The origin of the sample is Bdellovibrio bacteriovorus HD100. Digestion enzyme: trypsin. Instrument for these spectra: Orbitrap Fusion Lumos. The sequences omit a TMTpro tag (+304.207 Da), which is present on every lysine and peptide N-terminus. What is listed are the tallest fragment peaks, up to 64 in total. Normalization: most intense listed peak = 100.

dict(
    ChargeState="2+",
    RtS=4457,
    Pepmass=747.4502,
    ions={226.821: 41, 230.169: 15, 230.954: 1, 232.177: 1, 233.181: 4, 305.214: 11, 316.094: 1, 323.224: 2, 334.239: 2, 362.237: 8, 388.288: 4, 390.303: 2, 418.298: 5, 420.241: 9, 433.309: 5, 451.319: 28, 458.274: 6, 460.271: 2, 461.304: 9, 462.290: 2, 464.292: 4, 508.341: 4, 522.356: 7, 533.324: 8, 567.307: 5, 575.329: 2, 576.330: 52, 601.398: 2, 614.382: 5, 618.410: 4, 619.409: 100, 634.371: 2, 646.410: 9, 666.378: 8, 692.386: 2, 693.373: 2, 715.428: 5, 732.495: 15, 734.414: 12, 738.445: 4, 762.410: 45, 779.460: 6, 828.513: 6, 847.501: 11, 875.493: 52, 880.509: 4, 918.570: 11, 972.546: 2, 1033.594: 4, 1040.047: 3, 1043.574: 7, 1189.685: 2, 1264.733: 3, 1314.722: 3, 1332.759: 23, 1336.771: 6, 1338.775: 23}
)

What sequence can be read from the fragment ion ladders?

At charge 2+, a precursor m/z of 747.4502 gives a neutral mass of 1492.886 Da.

y ladder, starting at 19.018 for water plus a proton, read from the C-terminus:
y1 451.319: +432.301 = K(+304.21)
y2 522.356: +71.037 = A
y3 619.409: +97.053 = P
y4 732.495: +113.086 = L/I
y5 918.570: +186.075 = W
y6 1033.594: +115.024 = D
Spacing between the final y ion and MH+: 460.30 = possibly R, or G + V, after taking off the terminal +304.21 (order not shown)

b series, N-terminal end first, starting from the mass of a proton (1.007):
b1 362.237: +361.230 = G with the terminal +304.21
b2 461.304: +99.067 = V
b3 576.330: +115.026 = D
b4 762.410: +186.080 = W
b5 875.493: +113.083 = L/I
b6 972.546: +97.053 = P
b7 1043.574: +71.028 = A
Between the last b ion and the whole peptide (MH+ - H2O): 432.31 = K(+304.21)

Calculated mass 1492.890 Da; matched peptide GVDWLPAK. The steps do not tell L from I, so the letters chosen there are not shown by the ladders.

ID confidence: confident, 99%
Identified fragments: 619.409 is y3, 576.330 is b3, 875.493 is b5, 762.410 is b4, 451.319 is y1, 732.495 is y4, 734.414 is a4, 847.501 is a5, 918.570 is y5, 305.214 is whole tag, 461.304 is b2, 362.237 is b1, 1043.574 is b7, 522.356 is y2, 433.309 is a2, 738.445 is p-H2O++, 1033.594 is y6, 972.546 is b6, 601.398 is y3-H2O, 334.239 is a1